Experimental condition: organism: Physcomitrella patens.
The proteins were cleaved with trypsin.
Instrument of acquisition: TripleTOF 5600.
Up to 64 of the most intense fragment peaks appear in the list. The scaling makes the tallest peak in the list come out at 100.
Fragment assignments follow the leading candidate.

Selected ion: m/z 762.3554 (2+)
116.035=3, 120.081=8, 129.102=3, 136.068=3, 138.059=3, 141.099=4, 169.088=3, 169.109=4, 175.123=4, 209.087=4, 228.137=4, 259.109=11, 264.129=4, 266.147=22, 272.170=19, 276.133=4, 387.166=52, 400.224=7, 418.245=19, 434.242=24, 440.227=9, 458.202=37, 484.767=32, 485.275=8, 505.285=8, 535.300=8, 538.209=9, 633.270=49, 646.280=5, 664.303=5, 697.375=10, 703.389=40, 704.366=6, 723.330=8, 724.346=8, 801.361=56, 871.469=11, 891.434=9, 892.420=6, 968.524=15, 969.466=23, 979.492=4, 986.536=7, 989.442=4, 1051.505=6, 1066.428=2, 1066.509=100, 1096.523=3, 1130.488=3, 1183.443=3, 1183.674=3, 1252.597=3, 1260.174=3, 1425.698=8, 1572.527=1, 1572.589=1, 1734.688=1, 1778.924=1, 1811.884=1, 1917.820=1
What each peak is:
272.17	y2 +PR
633.27	y5 +PPS(+79.97)
801.36	y7 +PA
969.47	y9 +PA
1066.51	y10 +P
259.11	b2 +(-17.03)-QF
387.17	b3 +Q
458.20	b4 +A
891.43	b9
535.30	y5-H3PO4
703.39	y7-H3PO4
871.47	y9-H3PO4
968.52	y10-H3PO4
484.77	y10-H3PO4++
266.15	internal APP
276.13	internal FQ
434.24	internal PPAPA
120.08	immonium F
First choice: (-17.03)-QFQAPPAPAPPS(+79.97)PR (confidence 99%)
Modified residues: cyclisation to pyroglutamate on the N-terminus and phosphorylation on S12
Molecular formula: C67H99N18O21P
Calculated mass: 1522.6970 Da
Error: -0.5 ppm
Matched intensity: 73%
Cleavages seen: 7 of 13
Precursor neutral mass: 1522.696 Da